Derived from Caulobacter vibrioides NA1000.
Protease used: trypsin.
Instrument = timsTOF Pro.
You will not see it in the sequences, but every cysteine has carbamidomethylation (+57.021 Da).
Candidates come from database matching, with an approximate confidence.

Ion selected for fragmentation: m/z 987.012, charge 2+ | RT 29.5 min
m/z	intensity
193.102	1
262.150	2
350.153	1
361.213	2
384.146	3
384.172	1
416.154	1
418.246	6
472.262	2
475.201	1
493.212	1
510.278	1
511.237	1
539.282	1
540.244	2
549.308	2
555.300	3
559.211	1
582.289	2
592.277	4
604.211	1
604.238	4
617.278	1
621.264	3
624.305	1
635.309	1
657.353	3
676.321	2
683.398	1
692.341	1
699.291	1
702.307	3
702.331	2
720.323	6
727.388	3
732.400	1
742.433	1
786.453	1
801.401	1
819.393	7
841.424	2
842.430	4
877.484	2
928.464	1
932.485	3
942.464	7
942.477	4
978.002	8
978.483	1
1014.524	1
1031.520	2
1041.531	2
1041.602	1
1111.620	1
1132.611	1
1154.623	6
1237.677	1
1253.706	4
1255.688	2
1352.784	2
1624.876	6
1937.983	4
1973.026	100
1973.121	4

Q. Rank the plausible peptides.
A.
#1 GYQGSQVVIVTNATHGVSR	0.99

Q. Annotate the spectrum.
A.
* 262.150 = y2
* 361.213 = y3
* 418.246 = y4
* 555.300 = y5
* 727.388 = y7
* 841.424 = y8
* 942.477 = y9
* 1041.531 = y10
* 1154.623 = y11
* 1253.706 = y12
* 1352.784 = y13
* 1624.876 = y16
* 493.212 = b5
* 621.264 = b6
* 720.323 = b7
* 819.393 = b8
* 932.485 = b9
* 1132.611 = b11
* 732.400 = y14-NH3 2+
* 475.201 = b5-H2O
* 604.238 = b6-NH3
* 702.331 = b7-H2O
* 801.401 = b8-H2O
* 1014.524 = b10-NH3
* 692.341 = a7
* 978.002 = precursor-H2O 2+
* 978.483 = precursor-NH3 2+
* 1973.026 = precursor

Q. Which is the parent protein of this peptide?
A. Proline iminopeptidase (CCNA_00357, A0A0H3C4C7), residues 420 to 438.

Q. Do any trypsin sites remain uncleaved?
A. The peptide contains none.

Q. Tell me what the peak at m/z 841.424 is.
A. m/z 841.424 = y8; the last 8 residues (NATHGVSR), charge 1+.